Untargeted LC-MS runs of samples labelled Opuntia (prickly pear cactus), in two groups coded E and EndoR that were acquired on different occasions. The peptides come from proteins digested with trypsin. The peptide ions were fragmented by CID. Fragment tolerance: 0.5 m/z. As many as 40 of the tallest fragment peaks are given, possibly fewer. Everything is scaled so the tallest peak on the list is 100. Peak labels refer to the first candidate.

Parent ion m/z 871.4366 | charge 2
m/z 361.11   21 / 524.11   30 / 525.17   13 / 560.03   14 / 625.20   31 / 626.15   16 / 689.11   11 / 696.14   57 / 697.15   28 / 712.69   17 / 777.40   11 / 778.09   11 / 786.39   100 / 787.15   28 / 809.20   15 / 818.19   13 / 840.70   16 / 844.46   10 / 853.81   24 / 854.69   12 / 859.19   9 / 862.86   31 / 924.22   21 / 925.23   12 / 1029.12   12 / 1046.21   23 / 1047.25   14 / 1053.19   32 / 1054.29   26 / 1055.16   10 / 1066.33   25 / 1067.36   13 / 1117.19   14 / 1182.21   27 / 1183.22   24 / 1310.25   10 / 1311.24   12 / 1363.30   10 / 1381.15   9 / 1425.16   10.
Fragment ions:
y3: 361.11
y4: 524.11
y4 M+1: 525.17
b5: 560.03
y5: 625.20
y5 M+1: 626.15
b6: 689.11
y6: 696.14
y6 M+1: 697.15
y12++: 712.69
y13++: 786.39
y7: 809.20
b7: 818.19
y8: 924.22
y8 M+1: 925.23
b9-NH3: 1029.12
b9: 1046.21
b9 M+1: 1047.25
y9: 1053.19
y9 M+1: 1054.29
b10: 1117.19
y10: 1182.21
y10 M+1: 1183.22
y11: 1310.25
b12-H2O: 1363.30
b12: 1381.15
Interpretation: AVFNQEEDIATYTIK, 0.99
Calculated monoisotopic mass: 1740.8570 Da
Mass error: +0.9 ppm
Matched intensity: 73%
Bonds covered: 11 of 14
Precursor neutral mass: 1740.859 Da
Order taken from the database: A1-V2, T13-K15